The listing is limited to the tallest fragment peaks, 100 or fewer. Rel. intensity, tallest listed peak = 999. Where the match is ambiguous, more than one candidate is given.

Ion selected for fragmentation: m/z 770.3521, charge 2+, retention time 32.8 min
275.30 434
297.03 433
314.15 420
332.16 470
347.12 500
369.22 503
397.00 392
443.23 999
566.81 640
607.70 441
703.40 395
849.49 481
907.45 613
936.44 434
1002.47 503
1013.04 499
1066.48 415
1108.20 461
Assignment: MSLAASEM[Oxidation]LM[Oxidation]PGNR [0.60]; other [0.40]
Labelled peaks:
b3-H2O	314.15
b3	332.16
y4	443.23
y9-CH4SO	1002.47
y9	1066.48

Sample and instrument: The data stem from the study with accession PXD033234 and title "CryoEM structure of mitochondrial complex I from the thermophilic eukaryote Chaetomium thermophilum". Organism: Thermochaetoides thermophila. The sample: material: purified mitochondrial complex I. Digestion protease: trypsin. Fragmentation: HCD; instrument: Orbitrap Fusion Lumos.